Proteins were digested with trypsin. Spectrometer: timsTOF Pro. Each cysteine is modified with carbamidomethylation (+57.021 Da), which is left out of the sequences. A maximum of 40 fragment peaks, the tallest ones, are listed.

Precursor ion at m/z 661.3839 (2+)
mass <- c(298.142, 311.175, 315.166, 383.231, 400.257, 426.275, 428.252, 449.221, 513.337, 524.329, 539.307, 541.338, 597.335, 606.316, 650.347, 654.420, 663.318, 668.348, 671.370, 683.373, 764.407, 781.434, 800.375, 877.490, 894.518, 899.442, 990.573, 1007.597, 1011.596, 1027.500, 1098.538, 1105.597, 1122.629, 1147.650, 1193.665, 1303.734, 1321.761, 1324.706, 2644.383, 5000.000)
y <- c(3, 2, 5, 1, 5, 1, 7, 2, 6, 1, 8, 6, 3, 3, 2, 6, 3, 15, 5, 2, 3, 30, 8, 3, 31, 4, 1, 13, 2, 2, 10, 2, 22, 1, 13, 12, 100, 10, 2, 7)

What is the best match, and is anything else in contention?
KADILLENLHR (99%)

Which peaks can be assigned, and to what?
b3-NH3 = 298.142; b3 = 315.166; b7-H2O++ = 383.231; a4 = 400.257; b4 = 428.252; a5 = 513.337; y4 = 539.307; b5 = 541.338; y10++ = 597.335; b6 = 654.420; y5 = 668.348; y6-NH3 = 764.407; y6 = 781.434; y7-NH3 = 877.490; y7 = 894.518; y8-NH3 = 990.573; y8 = 1007.597; y9-NH3 = 1105.597; y9 = 1122.629; b10 = 1147.650; y10 = 1193.665; prec = 1321.761

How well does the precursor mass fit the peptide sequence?
theoretical_mz=661.3830; error=+1.4 ppm.